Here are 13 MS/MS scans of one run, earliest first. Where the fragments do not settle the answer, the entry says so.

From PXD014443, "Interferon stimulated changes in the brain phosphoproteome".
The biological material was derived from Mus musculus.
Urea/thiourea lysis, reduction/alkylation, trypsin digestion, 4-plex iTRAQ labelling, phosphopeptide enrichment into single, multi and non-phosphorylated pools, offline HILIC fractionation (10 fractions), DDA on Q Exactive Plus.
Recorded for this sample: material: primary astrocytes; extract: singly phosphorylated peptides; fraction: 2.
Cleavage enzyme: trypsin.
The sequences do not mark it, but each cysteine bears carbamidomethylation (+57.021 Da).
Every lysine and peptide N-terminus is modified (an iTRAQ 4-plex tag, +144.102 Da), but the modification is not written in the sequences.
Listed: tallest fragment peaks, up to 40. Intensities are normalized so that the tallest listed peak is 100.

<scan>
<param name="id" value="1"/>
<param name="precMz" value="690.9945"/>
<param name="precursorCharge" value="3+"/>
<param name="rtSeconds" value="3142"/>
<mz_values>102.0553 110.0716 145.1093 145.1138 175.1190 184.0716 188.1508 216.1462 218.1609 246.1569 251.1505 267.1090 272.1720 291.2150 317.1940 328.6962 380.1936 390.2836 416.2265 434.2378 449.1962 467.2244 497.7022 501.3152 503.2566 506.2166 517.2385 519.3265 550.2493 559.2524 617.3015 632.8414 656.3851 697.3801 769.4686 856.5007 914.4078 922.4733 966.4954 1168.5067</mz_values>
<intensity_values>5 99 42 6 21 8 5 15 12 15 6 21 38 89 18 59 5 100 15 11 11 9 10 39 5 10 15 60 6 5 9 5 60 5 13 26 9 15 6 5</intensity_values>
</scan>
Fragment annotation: 291.2150 [y1 +K], 390.2836 [y2 +V], 519.3265 [y3 +E], 656.3851 [y4 +H], 328.6962 [y4 2+], 769.4686 [y5 +L], 856.5007 [y6 +S], 246.1569 [b1 +T], 434.2378 [b3 +ST], 501.3152 [y3-H2O], 416.2265 [b3-H2O], 503.2566 [b4-H3PO4], 617.3015 [b5-H3PO4], 218.1609 [a1], 251.1505 [internal-LH], 267.1090 [internal-HE], 380.1936 [internal-LHE], 467.2244 [internal-SLHE], 102.0553 [immonium E], 110.0716 [immonium H], 145.1093 [cleaved tag]
First choice: TSTS[Phospho]NSNNNASLHEVK (0.50); or TSTSNS[Phospho]NNNASLHEVK (0.40); or TS[Phospho]TSNSNNNASLHEVK (0.05)
Measured neutral mass: 2069.962 Da

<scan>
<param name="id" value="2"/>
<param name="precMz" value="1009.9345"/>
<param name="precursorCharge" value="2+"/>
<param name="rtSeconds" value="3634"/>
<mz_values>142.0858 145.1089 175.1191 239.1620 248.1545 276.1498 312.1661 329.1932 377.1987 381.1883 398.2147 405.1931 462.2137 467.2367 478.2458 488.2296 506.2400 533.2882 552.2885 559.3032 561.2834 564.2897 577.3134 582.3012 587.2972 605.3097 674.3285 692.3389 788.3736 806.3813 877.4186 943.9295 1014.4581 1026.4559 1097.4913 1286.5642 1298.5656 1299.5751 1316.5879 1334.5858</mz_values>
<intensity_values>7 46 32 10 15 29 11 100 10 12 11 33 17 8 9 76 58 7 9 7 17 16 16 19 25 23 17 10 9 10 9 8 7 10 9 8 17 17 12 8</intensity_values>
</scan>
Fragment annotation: 175.1191 [y1 +R], 329.1932 [y3 +PG], 276.1498 [b1 +M], 405.1931 [b2 +E], 506.2400 [b3 +T], 605.3097 [b4 +V], 692.3389 [b5 +S], 806.3813 [b6 +N], 877.4186 [b7 +A], 312.1661 [y3-NH3], 398.2147 [y4-H3PO4], 582.3012 [y6-H3PO4], 1316.5879 [y14-H3PO4], 488.2296 [b3-H2O], 587.2972 [b4-H2O], 674.3285 [b5-H2O], 788.3736 [b6-H2O], 248.1545 [a1], 377.1987 [a2], 478.2458 [a3], 577.3134 [a4], 145.1089 [cleaved tag]
First choice: METVSNASSSSNPSS[Phospho]PGR (0.95)
Formula: C73[13C]3H128N24[15N]O35PS
Theoretical neutral mass: 2017.8534 Da
Bond coverage: 9 of 17
Protein match: Sister chromatid cohesion protein PDS5 homolog B (Pds5b, Q4VA53)
Measured neutral mass: 2017.854 Da

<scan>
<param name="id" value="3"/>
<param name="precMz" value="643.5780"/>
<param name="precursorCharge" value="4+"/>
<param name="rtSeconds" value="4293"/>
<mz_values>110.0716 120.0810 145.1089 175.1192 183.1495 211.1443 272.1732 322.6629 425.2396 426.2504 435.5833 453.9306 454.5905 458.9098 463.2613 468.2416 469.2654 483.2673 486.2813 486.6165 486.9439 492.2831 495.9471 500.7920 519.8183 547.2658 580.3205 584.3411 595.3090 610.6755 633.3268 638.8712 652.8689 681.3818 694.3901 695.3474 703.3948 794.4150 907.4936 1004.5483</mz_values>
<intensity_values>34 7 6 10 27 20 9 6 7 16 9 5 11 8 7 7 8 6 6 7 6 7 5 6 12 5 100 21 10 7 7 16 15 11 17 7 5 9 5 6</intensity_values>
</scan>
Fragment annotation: 175.1192 [y1 +R], 272.1732 [y2 +P], 547.2658 [y4 +QM[Oxidation]], 322.6629 [y5 2+ +P], 633.3268 [b8 2+], 468.2416 [b9 3+ +H], 483.2673 [y4-CH4SO], 580.3205 [y5-CH4SO], 695.3474 [y6-CH4SO], 794.4150 [y7-CH4SO], 1004.5483 [y9-CH4SO], 519.8183 [b7-H3PO4 2+], 584.3411 [b8-H3PO4 2+], 652.8689 [b9-H3PO4 2+], 703.3948 [b10-H3PO4 2+], 425.2396 [internal-PLVD], 110.0716 [immonium H], 145.1089 [cleaved tag]
First choice: LKPRGS[Phospho]EEHTPLVDPQM[Oxidation]PR (0.90)
Formula: C102[13C]6H180N31[15N]2O35PS
Theoretical neutral mass: 2570.2920 Da
Bond coverage: 6 of 18
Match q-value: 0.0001
Protein match: Tubby-related protein 3 (Tulp3, O88413)
Measured neutral mass: 2570.283 Da

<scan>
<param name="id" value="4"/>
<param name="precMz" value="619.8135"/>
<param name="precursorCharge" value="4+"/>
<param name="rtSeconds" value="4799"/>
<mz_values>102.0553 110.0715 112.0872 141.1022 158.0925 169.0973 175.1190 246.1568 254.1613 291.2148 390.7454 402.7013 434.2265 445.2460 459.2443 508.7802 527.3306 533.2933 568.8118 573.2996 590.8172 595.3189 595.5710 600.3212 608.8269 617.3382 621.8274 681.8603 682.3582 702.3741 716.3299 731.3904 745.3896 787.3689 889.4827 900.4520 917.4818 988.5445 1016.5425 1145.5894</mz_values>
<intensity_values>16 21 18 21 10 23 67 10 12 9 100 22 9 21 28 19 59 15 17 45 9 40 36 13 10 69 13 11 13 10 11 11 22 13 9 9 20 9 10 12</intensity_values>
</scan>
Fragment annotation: 175.1190 [y1 +R], 246.1568 [y2 +A], 527.3306 [y5 +PAL], 390.7454 [y7 2+ +PR], 402.7013 [b6 2+], 917.4818 [b7 +L], 459.2443 [b7 2+], 1016.5425 [b8 +V], 508.7802 [b8 2+], 1145.5894 [b9 +E], 573.2996 [b9 2+], 621.8274 [b10 2+ +P], 158.0925 [y1-NH3], 533.2933 [y10-H3PO4 2+], 568.8118 [y11-H3PO4 2+], 617.3382 [y12-H3PO4 2+], 681.8603 [y13-H3PO4 2+], 731.3904 [y14-H3PO4 2+], 716.3299 [b5-NH3], 787.3689 [b6-NH3], 900.4520 [b7-NH3], 889.4827 [a7], 595.3189 [prec-H3PO4 4+], 141.1022 [internal-PA-CO], 169.0973 [internal-PA], 254.1613 [internal-PR], 102.0553 [immonium E], 112.0872 [immonium R-NH3], 595.5710 [prec-H3PO4 4+ iso1], 682.3582 [y13-H3PO4 2+ iso1]
First choice: ESSREALVEPASES[Phospho]PRPALAR (0.95)
Formula: C98[13C]3H171N31[15N]O38P
Theoretical neutral mass: 2475.2241 Da
Bond coverage: 9 of 20
Protein match: Na(+)/H(+) exchange regulatory cofactor NHE-RF1 (Nherf1, P70441)
Measured neutral mass: 2475.225 Da

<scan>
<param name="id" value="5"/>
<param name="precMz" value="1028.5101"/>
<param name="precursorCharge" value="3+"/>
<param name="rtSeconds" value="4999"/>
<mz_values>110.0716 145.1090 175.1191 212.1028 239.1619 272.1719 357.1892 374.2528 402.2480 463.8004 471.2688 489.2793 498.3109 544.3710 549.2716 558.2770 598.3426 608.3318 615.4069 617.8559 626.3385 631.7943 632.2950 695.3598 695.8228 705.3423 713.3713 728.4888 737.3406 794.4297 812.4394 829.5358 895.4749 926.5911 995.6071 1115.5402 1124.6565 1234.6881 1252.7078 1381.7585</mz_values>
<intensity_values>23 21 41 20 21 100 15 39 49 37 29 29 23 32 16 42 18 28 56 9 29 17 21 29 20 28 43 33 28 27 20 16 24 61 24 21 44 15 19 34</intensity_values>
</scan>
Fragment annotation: 175.1191 [y1 +R], 272.1719 [y2 +P], 544.3710 [y3 +K], 615.4069 [y4 +A], 728.4888 [y5 +L], 829.5358 [y6 +T], 926.5911 [y7 +P], 463.8004 [y7 2+], 402.2480 [b3 +SGI], 489.2793 [b4 +S], 626.3385 [b5 +H], 713.3713 [b6 +S], 357.1892 [b6 2+], 812.4394 [b7 +V], 1115.5402 [b10 +TSD], 558.2770 [b10 2+], 631.7943 [b11 2+ +M[Oxidation]], 695.8228 [b12 2+ +Q], 995.6071 [y8-H3PO4], 498.3109 [y8-H3PO4 2+], 1124.6565 [y9-H3PO4], 1252.7078 [y10-H3PO4], 1381.7585 [y11-H3PO4], 471.2688 [b4-H2O], 608.3318 [b5-H2O], 695.3598 [b6-H2O], 794.4297 [b7-H2O], 895.4749 [b8-H2O], 549.2716 [b10-H2O 2+], 737.3406 [b13-H2O 2+], 374.2528 [a3], 598.3426 [a5], 110.0716 [immonium H], 145.1090 [cleaved tag], 632.2950 [b11 2+ iso1]
First choice: SGISHSVTSDM[Oxidation]QTIEQES[Phospho]PTLAKPR (0.99)
Formula: C120[13C]6H212N35[15N]2O48PS
Theoretical neutral mass: 3082.4886 Da
Bond coverage: 15 of 24
Protein match: ADP-ribosylation factor GTPase-activating protein 3 (Arfgap3, Q9D8S3)
Measured neutral mass: 3082.508 Da

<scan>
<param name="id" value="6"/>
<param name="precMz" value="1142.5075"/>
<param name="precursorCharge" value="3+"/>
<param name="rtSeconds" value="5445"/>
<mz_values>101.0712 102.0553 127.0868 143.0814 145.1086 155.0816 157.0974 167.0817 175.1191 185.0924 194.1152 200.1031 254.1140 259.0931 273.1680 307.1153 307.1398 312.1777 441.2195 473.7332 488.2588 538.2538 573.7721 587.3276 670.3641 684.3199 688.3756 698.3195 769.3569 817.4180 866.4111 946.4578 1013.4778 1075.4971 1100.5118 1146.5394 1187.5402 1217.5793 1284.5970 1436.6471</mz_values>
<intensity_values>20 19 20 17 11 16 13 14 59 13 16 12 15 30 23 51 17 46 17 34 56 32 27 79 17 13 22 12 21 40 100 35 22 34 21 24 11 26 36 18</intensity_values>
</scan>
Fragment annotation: 175.1191 [y1 +R], 817.4180 [y7], 946.4578 [y8 +E], 473.7332 [y8 2+], 1146.5394 [y10 +EA], 573.7721 [y10 2+], 1217.5793 [y11 +A], 102.0553 [immonium E]
First choice: M[Oxidation]AADVS[Phospho]VTHRPPLS[Phospho]PEAEAEAETPETVDR (0.35); or M[Oxidation]AADVS[Phospho]VT[Phospho]HRPPLSPEAEAEAETPETVDR (0.15); or another sequence or form (0.50)
Measured neutral mass: 3424.501 Da

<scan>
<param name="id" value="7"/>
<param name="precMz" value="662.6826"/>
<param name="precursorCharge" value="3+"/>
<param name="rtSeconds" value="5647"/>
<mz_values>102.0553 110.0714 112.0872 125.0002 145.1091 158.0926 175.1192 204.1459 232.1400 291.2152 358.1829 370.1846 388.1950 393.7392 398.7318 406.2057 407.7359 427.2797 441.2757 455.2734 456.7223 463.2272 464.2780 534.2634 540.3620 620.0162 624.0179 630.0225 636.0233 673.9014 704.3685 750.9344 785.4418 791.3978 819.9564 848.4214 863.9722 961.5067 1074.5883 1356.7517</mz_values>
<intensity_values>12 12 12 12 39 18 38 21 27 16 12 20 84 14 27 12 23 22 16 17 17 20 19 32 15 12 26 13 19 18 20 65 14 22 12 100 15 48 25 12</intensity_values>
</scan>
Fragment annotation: 175.1192 [y1 +R], 406.2057 [y4 +GSS], 463.2272 [y5 +G], 534.2634 [y6 +A], 704.3685 [y8 +GL], 791.3978 [y9 +S], 848.4214 [y10 +G], 961.5067 [y11 +L], 1074.5883 [y12 +L], 673.9014 [y13 2+ +K], 750.9344 [y15 2+ +PG], 232.1400 [b1 +S], 456.7223 [b6 2+], 158.0926 [y1-NH3], 785.4418 [y16-H3PO4 2+], 388.1950 [b3-H3PO4], 407.7359 [b6-H3PO4 2+], 464.2780 [b7-H3PO4 2+], 204.1459 [a1], 630.0225 [prec-H3PO4 3+], 427.2797 [internal-PGK], 540.3620 [internal-PGKL], 112.0872 [immonium R-NH3], 145.1091 [cleaved tag]
First choice: SSS[Phospho]PGKLLGSGLAGGSSR (0.90); or SS[Phospho]SPGKLLGSGLAGGSSR (0.05)
Formula: C74[13C]6H141N24[15N]2O30P
Theoretical neutral mass: 1985.0187 Da
Bond coverage: 12 of 17
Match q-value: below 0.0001
Protein match: CLIP-associating protein 1 (Clasp1, Q80TV8)
Measured neutral mass: 1985.026 Da

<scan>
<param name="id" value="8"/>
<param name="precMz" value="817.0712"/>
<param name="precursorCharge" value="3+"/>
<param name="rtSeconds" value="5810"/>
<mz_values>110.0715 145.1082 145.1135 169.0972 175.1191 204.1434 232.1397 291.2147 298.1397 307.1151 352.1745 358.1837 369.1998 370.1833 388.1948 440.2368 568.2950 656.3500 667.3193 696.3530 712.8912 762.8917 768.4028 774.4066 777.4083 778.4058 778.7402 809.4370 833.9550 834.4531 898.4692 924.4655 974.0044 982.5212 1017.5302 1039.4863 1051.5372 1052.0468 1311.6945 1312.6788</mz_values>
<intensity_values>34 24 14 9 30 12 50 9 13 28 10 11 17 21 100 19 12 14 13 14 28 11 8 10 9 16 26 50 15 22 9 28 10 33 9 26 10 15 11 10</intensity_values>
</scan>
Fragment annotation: 175.1191 [y1 +R], 369.1998 [y3 +HG], 440.2368 [y4 +A], 568.2950 [y5 +Q], 696.3530 [y6 +Q], 809.4370 [y7 +L], 924.4655 [y8 +D], 1039.4863 [y9 +D], 1311.6945 [y10 +K], 656.3500 [y10 2+], 712.8912 [y11 2+ +L], 777.4083 [y12 2+ +E], 833.9550 [y13 2+ +L], 898.4692 [y14 2+ +E], 982.5212 [y16 2+ +PA], 232.1397 [b1 +S], 352.1745 [y3-NH3], 768.4028 [y12-H2O 2+], 974.0044 [y16-NH3 2+], 388.1948 [b3-H3PO4], 204.1434 [a1], 169.0972 [internal-PA], 298.1397 [internal-PAE], 110.0715 [immonium H], 145.1082 [cleaved tag], 834.4531 [y13 2+ iso1]
First choice: SSS[Phospho]PAELELKDDLQQAHGR (0.90); or SS[Phospho]SPAELELKDDLQQAHGR (0.05)
Formula: C94[13C]6H166N29[15N]2O38P
Theoretical neutral mass: 2448.1890 Da
Bond coverage: 15 of 18
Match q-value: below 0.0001
Protein match: Ral GTPase-activating protein subunit alpha-2 (Ralgapa2, A3KGS3)
Measured neutral mass: 2448.192 Da

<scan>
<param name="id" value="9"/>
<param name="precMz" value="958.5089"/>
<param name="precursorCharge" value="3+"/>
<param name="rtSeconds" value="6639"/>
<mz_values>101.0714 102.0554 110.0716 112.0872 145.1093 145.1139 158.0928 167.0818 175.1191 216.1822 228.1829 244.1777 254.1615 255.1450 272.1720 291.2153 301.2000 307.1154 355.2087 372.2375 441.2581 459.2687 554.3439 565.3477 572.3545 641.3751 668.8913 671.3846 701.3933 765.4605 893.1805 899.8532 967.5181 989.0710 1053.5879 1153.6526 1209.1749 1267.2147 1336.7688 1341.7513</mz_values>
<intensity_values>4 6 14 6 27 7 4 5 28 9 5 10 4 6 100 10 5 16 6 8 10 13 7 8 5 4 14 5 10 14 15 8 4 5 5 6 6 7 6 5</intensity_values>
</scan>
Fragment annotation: 175.1191 [y1 +R], 272.1720 [y2 +P], 244.1777 [b1 +V], 372.2375 [b2 +Q], 459.2687 [b3 +S], 572.3545 [b4 +L], 701.3933 [b5 +E], 158.0928 [y1-NH3], 254.1615 [y2-H2O], 255.1450 [y2-NH3], 565.3477 [y5-H3PO4], 765.4605 [y7-H3PO4], 967.5181 [y9-H3PO4], 1336.7688 [y11-H3PO4], 668.8913 [y11-H3PO4 2+], 355.2087 [b2-NH3], 441.2581 [b3-H2O], 554.3439 [b4-H2O], 1341.7513 [b10-H3PO4], 671.3846 [b10-H3PO4 2+], 216.1822 [a1], 101.0714 [immonium Q], 102.0554 [immonium E], 112.0872 [immonium R-NH3], 145.1093 [cleaved tag]
First choice: VQSLEGEKLS[Phospho]PKSDISPLT[Phospho]PR (0.90)
Formula: C111[13C]9H207N30[15N]3O43P2
Theoretical neutral mass: 2872.4714 Da
Bond coverage: 7 of 20
Protein match: Microtubule-associated protein 1B (Map1b, P14873)
Measured neutral mass: 2872.505 Da

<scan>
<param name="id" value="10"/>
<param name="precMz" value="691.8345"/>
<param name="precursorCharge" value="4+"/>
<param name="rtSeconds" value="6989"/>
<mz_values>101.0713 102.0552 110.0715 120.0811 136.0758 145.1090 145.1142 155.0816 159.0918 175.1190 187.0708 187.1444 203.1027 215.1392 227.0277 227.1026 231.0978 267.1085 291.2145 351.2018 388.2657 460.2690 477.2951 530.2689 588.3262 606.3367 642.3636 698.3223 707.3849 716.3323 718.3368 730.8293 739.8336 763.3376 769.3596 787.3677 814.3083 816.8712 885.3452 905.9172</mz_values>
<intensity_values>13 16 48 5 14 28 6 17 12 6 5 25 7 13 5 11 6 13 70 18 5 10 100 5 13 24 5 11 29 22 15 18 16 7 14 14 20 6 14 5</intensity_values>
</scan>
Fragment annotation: 291.2145 [y1 +K], 477.2951 [y2 +W], 606.3367 [y3 +E], 707.3849 [y4 +T], 814.3083 [b6], 885.3452 [b7 +A], 460.2690 [y2-NH3], 588.3262 [y3-H2O], 530.2689 [b4-H3PO4], 716.3323 [b6-H3PO4], 787.3677 [b7-H3PO4], 739.8336 [b13-H3PO4 2+], 816.8712 [b15-H3PO4 2+], 155.0816 [internal-PG], 187.0708 [internal-AD], 187.1444 [internal-IT-CO], 203.1027 [internal-TE-CO], 215.1392 [internal-IT], 227.1026 [internal-PE], 231.0978 [internal-TE], 267.1085 [internal-HE], 101.0713 [immonium Q], 102.0552 [immonium E], 110.0715 [immonium H], 159.0918 [immonium W], 145.1090 [cleaved tag]
First choice: QS[Phospho]STADAPEAQHEPGITITEWK (0.40); or QSS[Phospho]TADAPEAQHEPGITITEWK (0.30); or QSST[Phospho]ADAPEAQHEPGITITEWK (0.20)
Protein match: Phosphorylase b kinase regulatory subunit beta (Phkb, Q7TSH2)
Measured neutral mass: 2763.309 Da

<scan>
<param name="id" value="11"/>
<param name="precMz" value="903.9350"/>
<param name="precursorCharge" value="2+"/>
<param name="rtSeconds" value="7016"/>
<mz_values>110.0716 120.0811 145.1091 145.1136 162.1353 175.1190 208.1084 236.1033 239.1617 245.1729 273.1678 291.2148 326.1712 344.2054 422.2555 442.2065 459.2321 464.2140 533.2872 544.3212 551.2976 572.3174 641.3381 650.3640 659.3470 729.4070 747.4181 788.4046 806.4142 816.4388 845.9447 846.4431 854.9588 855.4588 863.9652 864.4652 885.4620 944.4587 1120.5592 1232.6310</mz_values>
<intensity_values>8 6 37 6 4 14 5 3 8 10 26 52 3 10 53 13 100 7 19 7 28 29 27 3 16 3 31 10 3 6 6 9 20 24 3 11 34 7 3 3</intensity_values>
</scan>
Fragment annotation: 291.2148 [y1 +K], 422.2555 [y2 +M], 551.2976 [y3 +E], 650.3640 [y4 +V], 747.4181 [y5 +P], 273.1678 [b1 +Q], 344.2054 [b2 +A], 459.2321 [b3 +D], 572.3174 [b4 +L], 659.3470 [b5 +S], 806.4142 [b6 +F], 533.2872 [y3-H2O], 729.4070 [y5-H2O], 816.4388 [y6-H3PO4], 442.2065 [b3-NH3], 641.3381 [b5-H2O], 788.4046 [b6-H2O], 245.1729 [a1], 544.3212 [a4], 326.1712 [internal-PVE], 120.0811 [immonium F], 145.1091 [cleaved tag]
First choice: QADLSFSS[Phospho]PVEMK (0.95); or QADLSFS[Phospho]SPVEMK (0.05)
Formula: C70[13C]6H124N17[15N]2O27PS
Theoretical neutral mass: 1805.8514 Da
Bond coverage: 11 of 12
Protein match: Heterogeneous nuclear ribonucleoproteins C1/C2 (Hnrnpc, Q9Z204)
Measured neutral mass: 1805.855 Da

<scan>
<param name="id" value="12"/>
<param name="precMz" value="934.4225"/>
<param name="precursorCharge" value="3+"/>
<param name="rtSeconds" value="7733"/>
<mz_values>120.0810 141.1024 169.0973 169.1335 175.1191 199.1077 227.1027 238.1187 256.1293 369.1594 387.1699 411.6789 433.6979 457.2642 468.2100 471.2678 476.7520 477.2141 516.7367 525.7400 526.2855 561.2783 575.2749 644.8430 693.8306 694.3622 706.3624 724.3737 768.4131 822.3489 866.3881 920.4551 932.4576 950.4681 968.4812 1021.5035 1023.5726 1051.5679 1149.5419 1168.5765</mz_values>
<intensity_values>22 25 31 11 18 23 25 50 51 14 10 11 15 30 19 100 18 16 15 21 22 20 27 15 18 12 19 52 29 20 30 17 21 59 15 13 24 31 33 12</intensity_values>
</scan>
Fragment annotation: 175.1191 [y1 +R], 471.2678 [y5], 822.3489 [y8 +PSS[Phospho]], 411.6789 [y8 2+], 866.3881 [b6], 433.6979 [b6 2+], 477.2141 [b7 2+ +S], 525.7400 [b8 2+ +P], 1149.5419 [b9 +V], 575.2749 [b9 2+], 724.3737 [y8-H3PO4], 950.4681 [y10-H3PO4], 1021.5035 [y11-H3PO4], 1168.5765 [y12-H3PO4], 457.2642 [b3-H3PO4], 768.4131 [b6-H3PO4], 468.2100 [b7-H2O 2+], 476.7520 [b8-H3PO4 2+], 516.7367 [b8-H2O 2+], 1051.5679 [b9-H3PO4], 526.2855 [b9-H3PO4 2+], 693.8306 [b12-H2O 2+], 141.1024 [internal-PA-CO], 169.0973 [internal-PA], 199.1077 [internal-PE-CO], 227.1027 [internal-PE], 238.1187 [internal-PAS-H2O], 256.1293 [internal-PAS], 387.1699 [internal-PASM], 120.0810 [immonium F]
First choice: SRS[Phospho]PVDSPVPASMFAPEPSS[Phospho]PGAAR (0.70); or S[Phospho]RSPVDSPVPASMFAPEPSS[Phospho]PGAAR (0.10); or SRS[Phospho]PVDSPVPASMFAPEPS[Phospho]SPGAAR (0.05)
Protein match: GTP-binding protein 1 (Gtpbp1, O08582)
Measured neutral mass: 2800.246 Da

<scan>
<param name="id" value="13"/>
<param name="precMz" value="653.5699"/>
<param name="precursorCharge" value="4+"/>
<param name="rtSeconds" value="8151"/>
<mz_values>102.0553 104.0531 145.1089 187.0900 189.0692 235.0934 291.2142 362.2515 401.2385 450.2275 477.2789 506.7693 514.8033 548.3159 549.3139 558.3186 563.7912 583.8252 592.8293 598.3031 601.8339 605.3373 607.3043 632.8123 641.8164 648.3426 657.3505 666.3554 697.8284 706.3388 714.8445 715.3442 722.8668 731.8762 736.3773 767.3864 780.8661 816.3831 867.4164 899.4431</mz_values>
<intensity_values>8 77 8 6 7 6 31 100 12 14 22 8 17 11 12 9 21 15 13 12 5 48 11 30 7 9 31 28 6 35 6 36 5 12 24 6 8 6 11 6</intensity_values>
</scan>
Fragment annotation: 291.2142 [y1 +K], 362.2515 [y2 +A], 477.2789 [y3 +D], 548.3159 [y4 +A], 605.3373 [y5 +G], 736.3773 [y6 +M], 867.4164 [y7 +M], 899.4431 [b5], 450.2275 [b5 2+], 506.7693 [b6 2+ +L], 563.7912 [b7 2+ +N], 607.3043 [b8 2+ +S], 715.3442 [b10 2+ +SE], 780.8661 [b11 2+ +M], 816.3831 [b12 2+ +A], 767.3864 [b4-NH3], 401.2385 [b5-H3PO4 2+], 514.8033 [b7-H3PO4 2+], 558.3186 [b8-H3PO4 2+], 598.3031 [b8-H2O 2+], 601.8339 [b9-H3PO4 2+], 641.8164 [b9-H2O 2+], 666.3554 [b10-H3PO4 2+], 706.3388 [b10-H2O 2+], 731.8762 [b11-H3PO4 2+], 189.0692 [internal-MG], 102.0553 [immonium E], 104.0531 [immonium M], 145.1089 [cleaved tag]
First choice: KSS[Phospho]LDLNSSEMAIMMGADAK (0.55); or KS[Phospho]SLDLNSSEMAIMMGADAK (0.45)
Protein match: DENN domain-containing protein 4C (Dennd4c, A6H8H2)
Measured neutral mass: 2610.250 Da